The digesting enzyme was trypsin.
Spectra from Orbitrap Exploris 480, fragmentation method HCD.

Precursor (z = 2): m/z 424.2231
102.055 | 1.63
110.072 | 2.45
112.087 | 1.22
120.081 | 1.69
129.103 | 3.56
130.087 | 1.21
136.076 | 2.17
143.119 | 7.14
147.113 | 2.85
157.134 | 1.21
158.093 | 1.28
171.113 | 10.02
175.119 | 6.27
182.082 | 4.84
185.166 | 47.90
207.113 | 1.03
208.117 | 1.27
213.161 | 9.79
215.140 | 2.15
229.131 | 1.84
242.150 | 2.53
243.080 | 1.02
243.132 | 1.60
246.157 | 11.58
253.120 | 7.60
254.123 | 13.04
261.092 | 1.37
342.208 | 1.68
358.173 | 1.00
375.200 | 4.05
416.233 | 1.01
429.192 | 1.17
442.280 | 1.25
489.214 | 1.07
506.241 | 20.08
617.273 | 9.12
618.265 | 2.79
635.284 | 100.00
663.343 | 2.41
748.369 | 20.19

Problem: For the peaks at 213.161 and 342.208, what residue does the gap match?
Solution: The peaks are 129.047 apart, matching glutamate (E) with residue mass 129.043.

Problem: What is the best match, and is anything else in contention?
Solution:
1. VIEMEAR: 99%

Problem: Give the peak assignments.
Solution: y(1) 175.119, y(2) 246.157, y(3) 375.200, y(4) 506.241, y(5) 635.284, y(6) 748.369, b(2) 213.161, b(3) 342.208, y(1)-NH3 158.093, y(2)-NH3 229.131, y(3)-NH3 358.173, y(4)-NH3 489.214, y(5)-H2O 617.273, a(2) 185.166, internal EM-H2O 243.080, internal EM 261.092, imm(E) 102.055, imm(R-NH3) 112.087

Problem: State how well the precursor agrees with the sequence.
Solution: The calculated m/z comes out at 424.2207, for an error of +5.5 ppm.

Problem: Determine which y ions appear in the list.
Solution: y1, y2, y3, y4, y5 and y6.

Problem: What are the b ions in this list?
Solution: b2 and b3.

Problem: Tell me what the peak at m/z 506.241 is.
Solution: Ion: y(4). m/z: 506.241. Corresponds to the last 4 residues (MEAR), charge 1+.